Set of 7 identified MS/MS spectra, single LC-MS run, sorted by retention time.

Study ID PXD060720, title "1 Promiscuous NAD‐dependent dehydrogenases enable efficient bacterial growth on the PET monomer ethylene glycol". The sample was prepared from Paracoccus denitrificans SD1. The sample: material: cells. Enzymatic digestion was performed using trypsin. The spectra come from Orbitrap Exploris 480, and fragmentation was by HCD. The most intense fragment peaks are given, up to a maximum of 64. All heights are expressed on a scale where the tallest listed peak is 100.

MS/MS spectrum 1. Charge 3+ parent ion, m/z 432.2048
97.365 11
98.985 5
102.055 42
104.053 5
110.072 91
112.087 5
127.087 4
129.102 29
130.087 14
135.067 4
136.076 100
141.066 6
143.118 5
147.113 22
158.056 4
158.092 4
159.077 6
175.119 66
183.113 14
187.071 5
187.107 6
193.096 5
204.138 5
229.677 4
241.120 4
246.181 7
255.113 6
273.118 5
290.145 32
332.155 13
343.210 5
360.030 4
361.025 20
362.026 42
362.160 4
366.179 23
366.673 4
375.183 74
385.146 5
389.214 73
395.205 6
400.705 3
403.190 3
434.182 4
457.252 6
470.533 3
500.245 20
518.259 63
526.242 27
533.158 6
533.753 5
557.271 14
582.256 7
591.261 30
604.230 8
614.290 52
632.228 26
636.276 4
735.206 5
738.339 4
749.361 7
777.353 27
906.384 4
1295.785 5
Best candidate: LDRGDGYEVDR, very high
Mods: none; Molecular formula: C53H83N17O21; Bonds covered: 8 of 10
Fragment annotation:
97.365 11 ?
98.985 5 ?
102.055 42 imm(E)
104.053 5 ?
110.072 91 ?
112.087 5 imm(R-NH3)
127.087 4 ?
129.102 29 ?
130.087 14 ?
135.067 4 ?
136.076 100 imm(Y)
141.066 6 ?
143.118 5 ?
147.113 22 ?
158.056 4 ?
158.092 4 y1-NH3+
159.077 6 ?
175.119 66 y1+
183.113 14 ?
187.071 5 ?
187.107 6 ?
193.096 5 ?
204.138 5 ?
229.677 4 ?
241.120 4 ?
246.181 7 ?
255.113 6 ?
273.118 5 y2-NH3+
290.145 32 y2+
332.155 13 y5-H2O++
343.210 5 ?
360.030 4 ?
361.025 20 ?
362.026 42 ?
362.160 4 ?
366.179 23 ?
366.673 4 ?
375.183 74 ?
385.146 5 ?
389.214 73 y3+
395.205 6 ?
400.705 3 ?
403.190 3 ?
434.182 4 ?
457.252 6 ?
470.533 3 ?
500.245 20 y4-H2O+
518.259 63 y4+
526.242 27 ?
533.158 6 ?
533.753 5 y9++
557.271 14 b5+
582.256 7 y10-H2O++
591.261 30 y10++
604.230 8 ?
614.290 52 b6+
632.228 26 ?
636.276 4 ?
735.206 5 ?
738.339 4 y6+
749.361 7 a7+
777.353 27 b7+
906.384 4 b8+
1295.785 5 ?

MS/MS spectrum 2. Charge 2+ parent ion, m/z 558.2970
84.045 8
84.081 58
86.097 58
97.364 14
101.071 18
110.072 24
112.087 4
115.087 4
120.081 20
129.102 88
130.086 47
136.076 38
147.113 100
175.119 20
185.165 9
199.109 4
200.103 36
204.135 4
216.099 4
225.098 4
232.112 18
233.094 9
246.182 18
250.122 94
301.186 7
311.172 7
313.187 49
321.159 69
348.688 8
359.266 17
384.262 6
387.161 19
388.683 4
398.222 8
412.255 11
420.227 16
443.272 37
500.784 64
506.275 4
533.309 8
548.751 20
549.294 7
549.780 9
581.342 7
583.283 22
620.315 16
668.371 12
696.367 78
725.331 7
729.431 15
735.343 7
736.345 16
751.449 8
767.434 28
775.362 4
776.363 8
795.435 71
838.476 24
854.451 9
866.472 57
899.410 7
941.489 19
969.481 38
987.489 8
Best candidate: DDRPVLVACK, high
Fragment annotation:
84.045 8 ?
84.081 58 imm(K-NH3)
86.097 58 imm(L/I)
97.364 14 ?
101.071 18 ?
110.072 24 ?
112.087 4 imm(R-NH3)
115.087 4 ?
120.081 20 ?
129.102 88 y1-H2O+
130.086 47 y1-NH3+
136.076 38 ?
147.113 100 y1+
175.119 20 ?
185.165 9 ?
199.109 4 ?
200.103 36 ?
204.135 4 ?
216.099 4 ?
225.098 4 ?
232.112 18 y2-H2O+
233.094 9 y2-NH3+
246.182 18 ?
250.122 94 y2+
301.186 7 ?
311.172 7 ?
313.187 49 ?
321.159 69 y3+
348.688 8 b6++
359.266 17 ?
384.262 6 ?
387.161 19 b3+
388.683 4 ?
398.222 8 b7++
412.255 11 ?
420.227 16 y4+
443.272 37 y8++
500.784 64 y9++
506.275 4 ?
533.309 8 y5+
548.751 20 ?
549.294 7 precursor-H2O++
549.780 9 precursor-NH3++
581.342 7 ?
583.283 22 b5+
620.315 16 ?
668.371 12 a6+
696.367 78 b6+
725.331 7 ?
729.431 15 y7+
735.343 7 ?
736.345 16 ?
751.449 8 ?
767.434 28 ?
775.362 4 ?
776.363 8 ?
795.435 71 b7+
838.476 24 a8+
854.451 9 ?
866.472 57 b8+
899.410 7 ?
941.489 19 a9+
969.481 38 b9+
987.489 8 ?

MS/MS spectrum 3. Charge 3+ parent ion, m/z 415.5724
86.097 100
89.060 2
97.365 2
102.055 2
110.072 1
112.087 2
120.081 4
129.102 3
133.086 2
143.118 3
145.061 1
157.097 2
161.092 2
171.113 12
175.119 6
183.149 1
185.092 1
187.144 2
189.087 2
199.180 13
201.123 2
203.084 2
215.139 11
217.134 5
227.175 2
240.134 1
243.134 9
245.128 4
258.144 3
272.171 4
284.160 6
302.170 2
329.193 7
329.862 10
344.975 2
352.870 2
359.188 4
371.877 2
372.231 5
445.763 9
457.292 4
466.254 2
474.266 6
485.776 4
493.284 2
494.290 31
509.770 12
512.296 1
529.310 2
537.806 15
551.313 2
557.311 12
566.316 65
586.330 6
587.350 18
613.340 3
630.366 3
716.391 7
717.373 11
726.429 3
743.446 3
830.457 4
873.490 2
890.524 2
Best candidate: IGSPFLTTRPR, high
Mods: none; Molecular formula: C56H93N17O15; Bonds covered: 9 of 10
Fragment annotation:
86.097 100 imm(L/I)
89.060 2 ?
97.365 2 ?
102.055 2 ?
110.072 1 ?
112.087 2 imm(R-NH3)
120.081 4 imm(F)
129.102 3 ?
133.086 2 ?
143.118 3 a2+
145.061 1 int(GS)
157.097 2 int(SP-CO)
161.092 2 ?
171.113 12 b2+
175.119 6 y1+
183.149 1 ?
185.092 1 int(SP)
187.144 2 int(LT-CO)
189.087 2 ?
199.180 13 ?
201.123 2 ?
203.084 2 ?
215.139 11 int(LT)
217.134 5 int(PF-CO)
227.175 2 ?
240.134 1 b3-H2O+
243.134 9 ?
245.128 4 int(PF)
258.144 3 b3+
272.171 4 y2+
284.160 6 ?
302.170 2 ?
329.193 7 ?
329.862 10 y8+++
344.975 2 ?
352.870 2 ?
359.188 4 ?
371.877 2 ?
372.231 5 y6++
445.763 9 y7++
457.292 4 ?
466.254 2 ?
474.266 6 ?
485.776 4 y8-NH3++
493.284 2 ?
494.290 31 y8++
509.770 12 ?
512.296 1 y4-NH3+
529.310 2 ?
537.806 15 y9++
551.313 2 ?
557.311 12 y10-H2O++
566.316 65 y10++
586.330 6 ?
587.350 18 ?
613.340 3 y5-NH3+
630.366 3 y5+
716.391 7 b7+
717.373 11 ?
726.429 3 y6-NH3+
743.446 3 y6+
830.457 4 ?
873.490 2 y7-NH3+
890.524 2 y7+

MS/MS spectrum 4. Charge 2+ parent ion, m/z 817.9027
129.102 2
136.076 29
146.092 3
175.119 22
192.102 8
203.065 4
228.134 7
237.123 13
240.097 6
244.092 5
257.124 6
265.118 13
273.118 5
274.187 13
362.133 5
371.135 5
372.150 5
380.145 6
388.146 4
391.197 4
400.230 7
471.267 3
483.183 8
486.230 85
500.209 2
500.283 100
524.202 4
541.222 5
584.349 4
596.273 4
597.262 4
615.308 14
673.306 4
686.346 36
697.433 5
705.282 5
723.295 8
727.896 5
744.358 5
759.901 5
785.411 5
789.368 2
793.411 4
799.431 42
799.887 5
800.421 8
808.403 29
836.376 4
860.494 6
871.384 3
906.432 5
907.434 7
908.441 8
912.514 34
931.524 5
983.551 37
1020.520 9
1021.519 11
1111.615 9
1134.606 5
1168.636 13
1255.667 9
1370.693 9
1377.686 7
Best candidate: YTDSGQALLADPEVR, very high
Mods: none; Molecular formula: C70H111N19O26; Bonds covered: 12 of 14
Fragment annotation:
129.102 2 ?
136.076 29 imm(Y)
146.092 3 ?
175.119 22 y1+
192.102 8 ?
203.065 4 int(DS)
228.134 7 ?
237.123 13 a2+
240.097 6 ?
244.092 5 ?
257.124 6 int(GQA)
265.118 13 b2+
273.118 5 int(SGQ)
274.187 13 y2+
362.133 5 b3-H2O+
371.135 5 ?
372.150 5 ?
380.145 6 b3+
388.146 4 int(DSGQ)
391.197 4 ?
400.230 7 ?
471.267 3 ?
483.183 8 ?
486.230 85 ?
500.209 2 ?
500.283 100 y4+
524.202 4 b5+
541.222 5 ?
584.349 4 ?
596.273 4 ?
597.262 4 ?
615.308 14 y5+
673.306 4 ?
686.346 36 y6+
697.433 5 ?
705.282 5 b7-H2O+
723.295 8 b7+
727.896 5 ?
744.358 5 ?
759.901 5 ?
785.411 5 ?
789.368 2 ?
793.411 4 ?
799.431 42 y7+
799.887 5 ?
800.421 8 ?
808.403 29 ?
836.376 4 b8+
860.494 6 ?
871.384 3 ?
906.432 5 ?
907.434 7 ?
908.441 8 ?
912.514 34 y8+
931.524 5 ?
983.551 37 y9+
1020.520 9 ?
1021.519 11 ?
1111.615 9 y10+
1134.606 5 ?
1168.636 13 y11+
1255.667 9 y12+
1370.693 9 y13+
1377.686 7 ?

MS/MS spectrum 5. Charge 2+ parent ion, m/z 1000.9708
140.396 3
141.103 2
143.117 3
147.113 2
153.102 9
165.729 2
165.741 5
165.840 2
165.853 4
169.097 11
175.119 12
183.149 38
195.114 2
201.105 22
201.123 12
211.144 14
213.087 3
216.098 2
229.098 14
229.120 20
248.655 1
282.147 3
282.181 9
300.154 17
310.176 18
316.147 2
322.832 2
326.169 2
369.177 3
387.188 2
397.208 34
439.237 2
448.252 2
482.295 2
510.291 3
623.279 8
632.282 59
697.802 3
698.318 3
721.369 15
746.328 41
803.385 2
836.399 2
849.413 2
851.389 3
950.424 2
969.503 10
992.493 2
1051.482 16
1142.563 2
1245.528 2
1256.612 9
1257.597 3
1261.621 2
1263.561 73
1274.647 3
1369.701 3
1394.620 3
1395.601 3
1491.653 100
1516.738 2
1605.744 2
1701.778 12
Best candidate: DIAPIPMPDTNDSWATTR, very high
Mods: none; Molecular formula: C86H133N23O30S; Bonds covered: 12 of 17
Fragment annotation:
140.396 3 ?
141.103 2 int(AP-CO)
143.117 3 ?
147.113 2 ?
153.102 9 ?
165.729 2 ?
165.741 5 ?
165.840 2 ?
165.853 4 ?
169.097 11 int(AP)
175.119 12 y1+
183.149 38 int(PI-CO)
195.114 2 ?
201.105 22 int(PM-CO)
201.123 12 a2+
211.144 14 int(PI)
213.087 3 int(PD)
216.098 2 int(TN)
229.098 14 int(PM)
229.120 20 b2+
248.655 1 ?
282.147 3 b3-H2O+
282.181 9 int(IAP)
300.154 17 b3+
310.176 18 ?
316.147 2 ?
322.832 2 ?
326.169 2 ?
369.177 3 ?
387.188 2 ?
397.208 34 b4+
439.237 2 int(PIPM)
448.252 2 y4+
482.295 2 a5+
510.291 3 b5+
623.279 8 y11-H2O++
632.282 59 y11++
697.802 3 y12++
698.318 3 ?
721.369 15 y6+
746.328 41 y13++
803.385 2 ?
836.399 2 y7+
849.413 2 ?
851.389 3 y15++
950.424 2 y8+
969.503 10 ?
992.493 2 ?
1051.482 16 y9+
1142.563 2 ?
1245.528 2 y11-H2O+
1256.612 9 ?
1257.597 3 ?
1261.621 2 ?
1263.561 73 y11+
1274.647 3 ?
1369.701 3 ?
1394.620 3 y12+
1395.601 3 ?
1491.653 100 y13+
1516.738 2 ?
1605.744 2 ?
1701.778 12 y15+

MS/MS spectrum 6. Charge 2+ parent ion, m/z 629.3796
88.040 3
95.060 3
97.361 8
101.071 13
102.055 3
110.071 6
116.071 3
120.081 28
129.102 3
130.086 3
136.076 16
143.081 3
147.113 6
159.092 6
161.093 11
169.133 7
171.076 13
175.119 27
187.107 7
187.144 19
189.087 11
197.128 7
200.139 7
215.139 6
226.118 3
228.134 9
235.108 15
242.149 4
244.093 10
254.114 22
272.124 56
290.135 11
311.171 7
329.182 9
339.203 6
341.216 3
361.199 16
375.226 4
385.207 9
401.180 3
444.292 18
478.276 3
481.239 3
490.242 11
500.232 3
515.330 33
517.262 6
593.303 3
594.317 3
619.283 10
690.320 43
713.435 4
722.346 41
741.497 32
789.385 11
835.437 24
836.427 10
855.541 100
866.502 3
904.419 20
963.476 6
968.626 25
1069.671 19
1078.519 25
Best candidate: STTINILAGLVR, very high
Mods: none; Molecular formula: C55H100N16O17; Bonds covered: 7 of 11
Fragment annotation:
88.040 3 ?
95.060 3 ?
97.361 8 ?
101.071 13 ?
102.055 3 ?
110.071 6 ?
116.071 3 ?
120.081 28 ?
129.102 3 ?
130.086 3 ?
136.076 16 ?
143.081 3 ?
147.113 6 ?
159.092 6 ?
161.093 11 a2+
169.133 7 ?
171.076 13 b2-H2O+
175.119 27 y1+
187.107 7 ?
187.144 19 int(TI-CO)
189.087 11 b2+
197.128 7 int(TI-H2O)
200.139 7 int(IN-CO)
215.139 6 int(TI)
226.118 3 ?
228.134 9 int(IN)
235.108 15 ?
242.149 4 int(LAG)
244.093 10 ?
254.114 22 ?
272.124 56 b3-H2O+
290.135 11 b3+
311.171 7 int(TIN-H2O)
329.182 9 int(TIN)
339.203 6 ?
341.216 3 int(INI)
361.199 16 ?
375.226 4 ?
385.207 9 b4-H2O+
401.180 3 ?
444.292 18 y4+
478.276 3 ?
481.239 3 ?
490.242 11 ?
500.232 3 b5-NH3+
515.330 33 y5+
517.262 6 b5+
593.303 3 ?
594.317 3 ?
619.283 10 ?
690.320 43 ?
713.435 4 ?
722.346 41 ?
741.497 32 y7+
789.385 11 ?
835.437 24 ?
836.427 10 ?
855.541 100 y8+
866.502 3 ?
904.419 20 ?
963.476 6 ?
968.626 25 y9+
1069.671 19 y10+
1078.519 25 ?

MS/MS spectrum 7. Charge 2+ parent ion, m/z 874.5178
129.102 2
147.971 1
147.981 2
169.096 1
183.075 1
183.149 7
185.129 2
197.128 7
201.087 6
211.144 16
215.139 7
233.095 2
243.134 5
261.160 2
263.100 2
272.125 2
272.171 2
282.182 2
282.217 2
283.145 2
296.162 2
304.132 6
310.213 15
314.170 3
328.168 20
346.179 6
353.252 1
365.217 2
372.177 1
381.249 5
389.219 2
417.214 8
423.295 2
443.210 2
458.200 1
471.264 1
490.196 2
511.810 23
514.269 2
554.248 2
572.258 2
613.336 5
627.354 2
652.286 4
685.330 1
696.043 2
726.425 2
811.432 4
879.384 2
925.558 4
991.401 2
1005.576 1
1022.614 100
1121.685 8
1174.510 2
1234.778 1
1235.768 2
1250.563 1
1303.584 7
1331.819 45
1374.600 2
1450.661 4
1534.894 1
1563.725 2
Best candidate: ITMAPLVPPAVALWLR, high
Mods: none; Molecular formula: C84H138N20O18S; Bonds covered: 7 of 15
Fragment annotation:
129.102 2 ?
147.971 1 ?
147.981 2 ?
169.096 1 int(AP)
183.075 1 ?
183.149 7 int(PL-CO)
185.129 2 int(AL)
197.128 7 b2-H2O+
201.087 6 ?
211.144 16 int(PL)
215.139 7 b2+
233.095 2 int(TM)
243.134 5 ?
261.160 2 ?
263.100 2 ?
272.125 2 ?
272.171 2 ?
282.182 2 int(APL)
282.217 2 ?
283.145 2 ?
296.162 2 ?
304.132 6 int(TMA)
310.213 15 int(PLV)
314.170 3 ?
328.168 20 b3-H2O+
346.179 6 b3+
353.252 1 ?
365.217 2 int(VPPA)
372.177 1 ?
381.249 5 int(APLV)
389.219 2 a4+
417.214 8 b4+
423.295 2 ?
443.210 2 ?
458.200 1 ?
471.264 1 ?
490.196 2 ?
511.810 23 y9++
514.269 2 b5+
554.248 2 ?
572.258 2 ?
613.336 5 ?
627.354 2 b6+
652.286 4 ?
685.330 1 ?
696.043 2 ?
726.425 2 b7+
811.432 4 ?
879.384 2 ?
925.558 4 y8+
991.401 2 ?
1005.576 1 ?
1022.614 100 y9+
1121.685 8 y10+
1174.510 2 ?
1234.778 1 y11+
1235.768 2 ?
1250.563 1 ?
1303.584 7 ?
1331.819 45 y12+
1374.600 2 ?
1450.661 4 ?
1534.894 1 ?
1563.725 2 ?